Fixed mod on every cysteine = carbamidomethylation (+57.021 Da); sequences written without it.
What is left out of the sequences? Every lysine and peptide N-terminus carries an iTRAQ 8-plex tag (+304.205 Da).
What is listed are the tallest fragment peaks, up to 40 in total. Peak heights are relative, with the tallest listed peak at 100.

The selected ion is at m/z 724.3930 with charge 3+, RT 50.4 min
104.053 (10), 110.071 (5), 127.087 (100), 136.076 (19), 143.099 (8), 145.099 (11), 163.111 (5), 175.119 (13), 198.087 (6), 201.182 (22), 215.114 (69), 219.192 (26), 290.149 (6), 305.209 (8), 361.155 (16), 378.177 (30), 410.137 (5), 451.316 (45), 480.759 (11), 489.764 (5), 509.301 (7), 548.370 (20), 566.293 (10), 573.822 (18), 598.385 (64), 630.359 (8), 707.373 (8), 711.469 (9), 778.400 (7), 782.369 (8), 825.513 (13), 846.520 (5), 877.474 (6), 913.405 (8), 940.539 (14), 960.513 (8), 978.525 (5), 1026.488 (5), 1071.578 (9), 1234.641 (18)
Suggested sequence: AMAEAVTMVADGTAPK [good, 90%]
PTMs: only the fixed ones; Elemental formula: C79[13C]14H159N23[15N]2O29S2; Calculated monoisotopic mass: 2170.1587 Da; Precursor mass error: -0.7 ppm; Backbone bonds with an ion: 6 of 15; Species: Penaeus vannamei; Measured neutral mass: 2170.157 Da; Residues the ladder does not order: A1-E4, M8-A14
Peak identities: 451.32 -> y1 | 548.37 -> y2 | 104.05 -> imm M | 305.21 -> whole tag | 960.51 -> b7-H2O | 707.37 -> b4 | 778.40 -> b5 | 877.47 -> b6 | 978.53 -> b7

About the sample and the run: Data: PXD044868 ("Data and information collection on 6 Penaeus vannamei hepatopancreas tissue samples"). This one is from Penaeus vannamei. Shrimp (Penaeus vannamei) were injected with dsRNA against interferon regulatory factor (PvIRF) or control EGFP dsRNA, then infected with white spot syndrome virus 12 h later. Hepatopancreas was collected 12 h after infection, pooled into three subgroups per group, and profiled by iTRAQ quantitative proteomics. Sample details: material: hepatopancreas; treatment: white spot syndrome virus infection; time: 12 h post infection. Peptides were generated by digestion with trypsin. These spectra were measured on Q Exactive HF.